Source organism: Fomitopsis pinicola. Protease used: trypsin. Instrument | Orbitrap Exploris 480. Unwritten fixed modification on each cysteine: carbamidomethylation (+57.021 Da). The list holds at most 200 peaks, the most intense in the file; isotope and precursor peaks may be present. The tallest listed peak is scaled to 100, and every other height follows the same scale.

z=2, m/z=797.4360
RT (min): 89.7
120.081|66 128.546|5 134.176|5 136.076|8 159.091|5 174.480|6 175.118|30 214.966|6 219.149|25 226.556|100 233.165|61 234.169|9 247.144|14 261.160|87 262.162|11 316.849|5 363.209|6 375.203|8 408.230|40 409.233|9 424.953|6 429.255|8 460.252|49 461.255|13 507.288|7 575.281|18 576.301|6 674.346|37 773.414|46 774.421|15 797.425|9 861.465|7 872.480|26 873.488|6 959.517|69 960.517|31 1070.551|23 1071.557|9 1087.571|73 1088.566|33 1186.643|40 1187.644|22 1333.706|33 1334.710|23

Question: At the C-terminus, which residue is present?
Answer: That is arginine (R).

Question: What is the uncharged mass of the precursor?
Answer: That works out to 1592.857 Da: (m/z − 1.00728) × 2.

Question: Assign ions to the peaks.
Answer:
175.118 y1 +R
460.252 y4 +GLD
575.281 y5 +D
674.346 y6 +V
773.414 y7 +V
872.480 y8 +V
959.517 y9 +S
1087.571 y10 +Q
1186.643 y11 +V
1333.706 y12 +F
261.160 b2 +FI
408.230 b3 +F
507.288 b4 +V
1070.551 y10-NH3
233.165 a2
219.149 internal-FV-CO
247.144 internal-FV
375.203 internal-FVQ
120.081 F immonium
234.169 a2 iso1
262.162 b2 iso1
409.233 b3 iso1
461.255 y4 iso1
774.421 y7 iso1
873.488 y8 iso1
960.517 y9 iso1
1071.557 y10-NH3 iso1
1088.566 y10 iso1
1187.644 y11 iso1
1334.710 y12 iso1

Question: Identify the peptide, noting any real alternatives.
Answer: FIFVQSVVVDGLDR
Match probability: 99%
Other contenders: none in contention